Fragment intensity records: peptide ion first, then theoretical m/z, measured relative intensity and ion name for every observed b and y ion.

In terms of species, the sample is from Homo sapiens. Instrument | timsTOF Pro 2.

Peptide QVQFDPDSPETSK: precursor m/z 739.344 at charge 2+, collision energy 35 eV
228.1343 100 b2
234.1448 51 y2
335.1925 20 y3
356.1928 50 b3
464.2351 15 y4
503.2613 7 b4
561.2878 32 y5
618.2882 49 b5
648.3199 28 y6
763.3469 39 y7
830.3679 15 b7
860.3996 87 y8
917.4000 22 b8
975.4266 15 y9
1122.4950 34 y10
1244.5430 8 b11
1250.5536 7 y11

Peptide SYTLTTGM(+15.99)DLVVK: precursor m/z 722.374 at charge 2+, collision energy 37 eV
246.1812 6 y2
251.1026 33 b2
345.2496 36 y3
352.1503 100 b3
458.3337 22 y4
465.2344 21 b4
566.2820 21 b5
573.3607 26 y5
720.3961 27 y6
724.3512 16 b7
777.4175 6 y7
878.4652 16 y8
979.5129 41 y9
1092.5969 7 y10

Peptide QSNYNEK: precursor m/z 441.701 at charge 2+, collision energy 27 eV
216.0979 100 b2
330.1408 86 b3
390.1983 91 y3
553.2617 86 y4
667.3046 77 y5
754.3366 50 y6

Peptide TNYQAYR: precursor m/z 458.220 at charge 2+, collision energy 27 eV
338.1823 20 y2
379.1612 24 b3
409.2194 51 y3
507.2198 15 b4
537.2780 59 y4
700.3413 100 y5
814.3842 13 y6

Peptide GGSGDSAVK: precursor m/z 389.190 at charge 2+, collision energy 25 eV
246.1812 61 y2
317.2183 34 y3
404.2504 42 y4
519.2773 30 y5
532.1998 19 b7
576.2988 100 y6
631.2682 20 b8
663.3308 42 y7

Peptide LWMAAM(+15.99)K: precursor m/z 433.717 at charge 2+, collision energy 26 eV
294.1482 33 y2
300.1707 58 b2
365.1853 16 y3
431.2112 19 b3
436.2224 64 y4
567.2629 100 y5
753.3422 34 y6

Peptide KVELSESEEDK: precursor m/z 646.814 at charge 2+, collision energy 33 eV
228.1707 28 b2
262.1397 43 y2
357.2133 57 b3
391.1823 31 y3
470.2973 38 b4
520.2249 43 y4
557.3293 41 b5
607.2570 43 y5
736.2996 32 y6
773.4039 8 b7
823.3316 100 y7
902.4465 7 b8
936.4156 32 y8
1031.4891 21 b9
1065.4583 32 y9
1146.5161 16 b10
1164.5266 23 y10

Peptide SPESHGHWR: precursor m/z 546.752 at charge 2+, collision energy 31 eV
361.1983 45 y2
498.2572 25 y3
538.2256 45 b5
555.2786 88 y4
595.2471 45 b6
692.3375 41 y5
779.3696 100 y6
908.4122 86 y7

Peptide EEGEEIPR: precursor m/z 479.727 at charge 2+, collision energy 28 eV
259.0925 77 b2
272.1717 81 y2
316.1139 83 b3
385.2558 88 y3
514.2984 55 y4
643.3409 90 y5
700.3624 100 y6
829.4050 30 y7

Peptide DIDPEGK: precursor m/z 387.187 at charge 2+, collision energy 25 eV
229.1183 26 b2
333.1768 19 y3
344.1452 22 b3
430.2296 99 y4
545.2566 100 y5
658.3406 22 y6